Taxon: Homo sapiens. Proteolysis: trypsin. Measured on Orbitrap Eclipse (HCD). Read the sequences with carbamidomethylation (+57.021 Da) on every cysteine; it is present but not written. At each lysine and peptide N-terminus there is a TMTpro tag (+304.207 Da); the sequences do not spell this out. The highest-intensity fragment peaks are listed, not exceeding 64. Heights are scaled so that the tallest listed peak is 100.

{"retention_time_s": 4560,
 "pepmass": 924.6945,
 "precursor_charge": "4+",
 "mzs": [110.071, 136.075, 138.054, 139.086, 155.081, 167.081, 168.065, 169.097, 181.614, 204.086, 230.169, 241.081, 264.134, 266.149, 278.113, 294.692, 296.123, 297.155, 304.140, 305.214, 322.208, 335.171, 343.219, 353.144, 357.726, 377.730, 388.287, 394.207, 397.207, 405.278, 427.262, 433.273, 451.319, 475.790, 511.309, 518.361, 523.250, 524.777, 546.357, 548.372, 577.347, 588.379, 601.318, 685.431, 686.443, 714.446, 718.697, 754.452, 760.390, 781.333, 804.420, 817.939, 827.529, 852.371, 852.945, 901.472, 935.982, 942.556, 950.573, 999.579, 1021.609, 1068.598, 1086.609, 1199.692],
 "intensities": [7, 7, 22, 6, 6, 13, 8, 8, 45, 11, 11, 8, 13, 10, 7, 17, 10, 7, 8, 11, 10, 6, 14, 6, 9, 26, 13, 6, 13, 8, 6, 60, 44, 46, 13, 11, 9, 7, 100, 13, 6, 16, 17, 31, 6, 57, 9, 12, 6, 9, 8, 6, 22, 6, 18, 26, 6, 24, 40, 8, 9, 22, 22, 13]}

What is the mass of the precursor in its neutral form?
A neutral mass of 3694.749 Da follows from (m/z − 1.00728) × 4.

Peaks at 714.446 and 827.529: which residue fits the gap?
The two peaks differ by 113.083; this matches leucine or isoleucine (L/I), residue mass 113.084.

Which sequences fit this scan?
QLPALDGSLM[Oxidation]GPES[Phospho]PPAQEEEAPVS[Phospho]PHK
Conf.: firm
Close rivals: none in contention

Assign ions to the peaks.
{"110.071": "imm H", "155.081": "GP internal", "169.097": "PA internal", "266.149": "PPA internal", "294.692": "y2^2", "297.155": "PAQ internal", "305.214": "cleaved tag", "343.219": "y3^2", "377.730": "y4-H3PO4^2", "394.207": "PPAQ internal", "397.207": "PALD internal", "405.278": "a1", "427.262": "y5-H3PO4^2", "433.273": "b1", "451.319": "y1", "475.790": "y6-H3PO4^2", "511.309": "y7-H3PO4^2", "518.361": "a2", "523.250": "PPAQE internal", "524.777": "y6^2", "546.357": "b2", "588.379": "y2", "685.431": "y3", "714.446": "b4", "754.452": "y4-H3PO4", "804.420": "y12-H3PO4^2", "827.529": "b5", "852.945": "y13-H3PO4^2", "901.472": "y14-H3PO4^2", "942.556": "b6", "950.573": "y6-H3PO4", "999.579": "b7", "1021.609": "y7-H3PO4", "1068.598": "b8-H2O", "1086.609": "b8", "1199.692": "b9"}

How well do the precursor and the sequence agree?
The error is 0.0 ppm relative to the theoretical m/z of 924.6945.

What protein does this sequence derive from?
Protein KRI1 homolog (KRI1, Q8N9T8), residues 615 to 642.

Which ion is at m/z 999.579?
m/z 999.579 = b7; the first 7 residues (QLPALDG), charge 1+.

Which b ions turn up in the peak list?
b1, b2, b4, b5, b6, b7, b8 and b9.